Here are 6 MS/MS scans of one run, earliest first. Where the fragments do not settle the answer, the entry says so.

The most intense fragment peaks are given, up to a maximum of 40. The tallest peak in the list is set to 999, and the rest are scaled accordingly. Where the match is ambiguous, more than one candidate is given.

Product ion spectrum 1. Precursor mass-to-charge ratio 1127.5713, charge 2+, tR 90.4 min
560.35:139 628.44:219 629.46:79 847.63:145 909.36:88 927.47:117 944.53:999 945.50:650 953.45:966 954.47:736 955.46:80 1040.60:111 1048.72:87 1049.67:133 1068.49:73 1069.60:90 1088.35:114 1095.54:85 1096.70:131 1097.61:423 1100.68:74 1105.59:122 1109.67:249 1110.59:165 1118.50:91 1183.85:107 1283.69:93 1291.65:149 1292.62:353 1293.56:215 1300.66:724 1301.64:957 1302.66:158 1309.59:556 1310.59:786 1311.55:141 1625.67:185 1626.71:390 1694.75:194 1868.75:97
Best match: [TMT6plex]-RIEGSGDQIDTYELSGGAR at M+1
Confidence: 90%
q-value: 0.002
Fragment matches: y(6) = 560.35 | b(3) = 628.44 | b(3) 13C = 629.46 | b(13)^2+ = 847.63 | b(7)-NH3 = 927.47 | b(7) = 944.53 | b(7) 13C = 945.50 | y(9) = 953.45 | y(9) 13C = 954.47 | y(10) = 1068.49 | b(10)-NH3 = 1283.69 | y(12)-H2O = 1291.65 | y(12)-NH3 = 1292.62 | y(12)-NH3 13C = 1293.56 | b(10) = 1300.66 | y(12) = 1309.59 | y(16) = 1625.67

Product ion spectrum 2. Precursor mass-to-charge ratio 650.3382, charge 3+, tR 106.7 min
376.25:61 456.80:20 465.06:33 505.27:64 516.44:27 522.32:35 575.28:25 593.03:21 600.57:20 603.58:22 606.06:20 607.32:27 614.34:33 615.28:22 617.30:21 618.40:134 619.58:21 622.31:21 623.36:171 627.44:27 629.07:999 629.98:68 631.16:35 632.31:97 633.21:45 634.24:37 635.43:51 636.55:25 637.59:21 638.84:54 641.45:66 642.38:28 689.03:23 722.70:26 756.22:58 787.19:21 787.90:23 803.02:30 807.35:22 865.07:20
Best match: [TMT6plex]-DAPM[Oxidation]FVMGVNHEK[TMT6plex]
Confidence: 65%
Alternative assignments: [TMT6plex]-DAP[Oxidation]MFVMGVNHEK[TMT6plex] (15%); anything else (20%)
Fragment matches for the leading candidate: y(1) = 376.25 | y(6)^2+ = 456.80 | y(2) = 505.27 | y(7)^2+ = 522.32 | a(4) = 632.31 | y(12)^2+ = 803.02 | b(5) = 807.35

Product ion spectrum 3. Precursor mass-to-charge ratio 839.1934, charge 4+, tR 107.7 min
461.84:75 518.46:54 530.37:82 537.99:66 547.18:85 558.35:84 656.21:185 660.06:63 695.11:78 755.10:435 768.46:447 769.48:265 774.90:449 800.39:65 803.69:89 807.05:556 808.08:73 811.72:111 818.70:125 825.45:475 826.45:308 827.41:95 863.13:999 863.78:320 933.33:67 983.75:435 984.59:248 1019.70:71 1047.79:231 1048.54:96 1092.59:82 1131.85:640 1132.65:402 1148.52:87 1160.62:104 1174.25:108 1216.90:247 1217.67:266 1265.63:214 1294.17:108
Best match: [TMT6plex]-GLTGPIGPP[Oxidation]GPAGAP[Oxidation]GDK[TMT6plex]GEAGPSGPP[Oxidation]GPTGAR
Confidence: 25%
Alternative assignments: anything else (75%)
Fragment matches: b(8)^2+ = 461.84 | b(9)^2+ = 518.46 | a(4) = 530.37 | y(6) or b(4) = 558.35 | y(19)^3+ = 656.21 | b(14)^2+ = 695.11 | y(23)^3+ = 755.10 | y(8) or b(6) = 768.46 | y(25)^3+ = 811.72 | y(9) = 825.45 | y(9) 13C = 826.45 | y(27)^3+ = 863.13 | y(19)^2+ = 983.75 | y(21)^2+ = 1047.79 | b(10) = 1092.59 | y(23)^2+ = 1131.85 | y(25)^2+ = 1216.90 | y(26)^2+ or b(24)^2+ = 1265.63

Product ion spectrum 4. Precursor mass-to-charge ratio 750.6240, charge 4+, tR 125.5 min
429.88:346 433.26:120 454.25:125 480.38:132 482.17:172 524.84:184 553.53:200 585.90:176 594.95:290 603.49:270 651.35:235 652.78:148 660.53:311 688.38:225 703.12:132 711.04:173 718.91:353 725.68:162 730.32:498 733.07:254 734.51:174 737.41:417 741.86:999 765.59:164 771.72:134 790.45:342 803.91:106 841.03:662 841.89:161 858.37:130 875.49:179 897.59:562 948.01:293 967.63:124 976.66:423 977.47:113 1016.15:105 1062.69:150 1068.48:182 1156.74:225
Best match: [TMT6plex]-SHFEQW[Trp->Kynurenin]GTLTDC[Carbamidomethyl]VVM[Oxidation]RDPNTK[TMT6plex]
Confidence: 90%
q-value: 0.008
Fragment matches: b(5)^2+ = 429.88 | b(2) = 454.25 | y(6)^2+ = 480.38 | b(6)^2+ = 524.84 | b(7)^2+ = 553.53 | b(9)^2+ = 660.53 | y(4) = 688.38 | b(10)^2+ = 711.04 | b(4) = 730.32 | y(10)^2+ = 733.07 | y(11)^2+ = 790.45 | b(18)^3+ = 803.91 | y(12)^2+ = 841.03 | b(5) = 858.37 | y(13)^2+ = 897.59 | y(15)-H2O^2+ = 967.63 | y(15)^2+ = 976.66 | y(16)-H2O^2+ = 1062.69 | b(17)^2+ = 1156.74

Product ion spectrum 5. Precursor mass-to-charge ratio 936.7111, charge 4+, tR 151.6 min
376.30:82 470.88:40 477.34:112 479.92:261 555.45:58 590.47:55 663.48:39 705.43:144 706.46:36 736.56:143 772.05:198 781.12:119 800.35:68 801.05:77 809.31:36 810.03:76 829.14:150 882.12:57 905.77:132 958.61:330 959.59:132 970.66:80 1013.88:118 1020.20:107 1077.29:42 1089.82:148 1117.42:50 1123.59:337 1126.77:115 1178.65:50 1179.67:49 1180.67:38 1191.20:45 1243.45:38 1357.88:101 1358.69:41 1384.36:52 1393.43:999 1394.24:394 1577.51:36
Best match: [TMT6plex]-NHEEELQSFQAGGPGEVNVEM[Oxidation]DAAPGVDLTK[TMT6plex] at M+1
Confidence: 85%
Alternative assignments: anything else (15%)
Fragment matches: y(1) = 376.30 | y(2) = 477.34 | y(7)^2+ = 479.92 | b(7)^2+ = 555.45 | y(3) = 590.47 | y(4) = 705.43 | y(4) 13C = 706.46 | b(10)^2+ = 736.56 | b(11)^2+ = 772.05 | b(12)^2+ = 800.35 | b(13)^2+ = 829.14 | b(15)^2+ = 905.77 | y(7) = 958.61 | y(7) 13C = 959.59 | b(16)^2+ = 970.66 | b(17)^2+ = 1020.20 | b(18)^2+ = 1077.29 | b(19)^2+ = 1126.77 | b(8)-H2O = 1178.65 | b(20)^2+ = 1191.20 | b(23)^2+ = 1357.88 | b(24)-H2O^2+ = 1384.36 | b(24)^2+ = 1393.43 | b(28)^2+ = 1577.51

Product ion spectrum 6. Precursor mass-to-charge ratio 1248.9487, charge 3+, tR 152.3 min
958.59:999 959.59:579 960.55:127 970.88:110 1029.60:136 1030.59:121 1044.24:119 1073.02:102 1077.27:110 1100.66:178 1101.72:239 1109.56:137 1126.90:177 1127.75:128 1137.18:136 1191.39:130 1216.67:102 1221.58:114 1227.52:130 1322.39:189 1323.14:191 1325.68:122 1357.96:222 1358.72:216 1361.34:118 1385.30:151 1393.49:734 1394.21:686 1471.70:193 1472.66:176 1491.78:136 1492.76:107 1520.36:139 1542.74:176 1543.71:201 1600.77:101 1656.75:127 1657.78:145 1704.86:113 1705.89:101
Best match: [TMT6plex]-NHEEELQSFQAGGPGEVNVEM[Oxidation]DAAPGVDLTK[TMT6plex] at M+2
Confidence: 55%
Alternative assignments: [TMT6plex]-NHEEELQSFQAGGPGEVN[Deamidated]VEM[Oxidation]DAAPGVDLTK[TMT6plex] at M+1 (10%); [TMT6plex]-NHEEELQSFQ[Deamidated]AGGPGEVNVEM[Oxidation]DAAPGVDLTK[TMT6plex] at M+1 (10%); [TMT6plex]-N[Deamidated]HEEELQSFQAGGPGEVNVEM[Oxidation]DAAPGVDLTK[TMT6plex] at M+1 (5%); anything else (20%)
Fragment matches for the leading candidate: y(7) = 958.59 | y(7) 13C = 959.59 | y(8) = 1029.60 | y(18)^2+ = 1044.24 | y(19)^2+ = 1073.02 | b(18)^2+ = 1077.27 | y(9) = 1100.66 | b(7) = 1109.56 | b(19)^2+ = 1126.90 | b(22)^2+ = 1322.39 | b(9)-H2O = 1325.68 | b(23)^2+ = 1357.96 | b(24)^2+ = 1393.49 | b(10) = 1471.70 | b(10) 13C = 1472.66 | y(12) = 1491.78 | y(12) 13C = 1492.76 | b(11) = 1542.74 | b(11) 13C = 1543.71 | b(13) = 1656.75 | b(13) 13C = 1657.78 | y(14) = 1704.86 | y(14) 13C = 1705.89

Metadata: The sample derives from Mus musculus. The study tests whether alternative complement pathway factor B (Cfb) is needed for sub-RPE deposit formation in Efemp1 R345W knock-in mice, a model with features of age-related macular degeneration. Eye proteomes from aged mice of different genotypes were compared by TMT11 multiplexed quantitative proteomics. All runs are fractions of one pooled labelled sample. The digestion used trypsin. How were the spectra acquired? On Orbitrap Fusion Lumos, using CID. Fragment masses are of low resolution, good to about 0.5 m/z.